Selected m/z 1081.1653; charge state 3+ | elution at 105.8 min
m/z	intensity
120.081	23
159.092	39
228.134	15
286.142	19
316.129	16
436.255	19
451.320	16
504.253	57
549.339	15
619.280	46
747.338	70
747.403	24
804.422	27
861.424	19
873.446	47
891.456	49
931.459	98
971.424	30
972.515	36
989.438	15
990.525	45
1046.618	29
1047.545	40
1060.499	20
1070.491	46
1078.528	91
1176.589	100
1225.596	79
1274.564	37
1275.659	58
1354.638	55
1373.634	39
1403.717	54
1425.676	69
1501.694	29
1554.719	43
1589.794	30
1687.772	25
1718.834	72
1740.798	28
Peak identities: y4 504.253; y5 +D 619.280; y6 +Q 747.338; y8 +AL 931.459; y9 +F 1078.528; y10 +F 1225.596; y11 +E 1354.638; y12 +A 1425.676; y13 +E 1554.719; y14 +W 1740.798; b1 +[+304.2071]-M 436.255; b2 +L 549.339; b6 989.438; b9 +VGE 1274.564; b10 +V 1373.634; b11 +Q 1501.694; b12 +W 1687.772; b4-98 747.403; b5-98 804.422; b6-98 891.456; b6-18 971.424; b7-98 990.525; b7-18 1070.491; b8-98 1047.545; b9-98 1176.589; b10-98 1275.659; b11-98 1403.717; b12-98 1589.794; b13-98 1718.834; internal-VQ 228.134; internal-VGE 286.142; internal-WE 316.129; Imm-F 120.081; Imm-W 159.092
Peptide: [+304.2071]-MLS[+79.9663]EGSVGEVQWEAEFFALQDSNQR
Certainty: high
PTMs: a TMTpro tag on the N-terminus and phosphorylation on S3; Elemental formula: C132[13C]7H211N34[15N]2O49PS; Precursor mass error: -0.6 ppm; Intensity explained: 90%; Bonds covered: 15 of 24; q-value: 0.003; Source protein: Homer protein homolog 3 (Homer3, Q9Z2X5); Protein positions: 173-197; Order not shown by the fragments: S3-S6, V7-E9, A18-L19, S22-R25

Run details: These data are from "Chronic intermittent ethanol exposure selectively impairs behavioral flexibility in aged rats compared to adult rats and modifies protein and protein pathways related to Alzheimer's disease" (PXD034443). The specimen is from Rattus norvegicus. Sample conditions: material: hippocampus; time: young adult (8 weeks old at start); tmt mix: ethanol gavage and water gavage rats; fraction: 15. Enzyme used for proteolysis: trypsin. Instrument for these spectra: Q Exactive HF.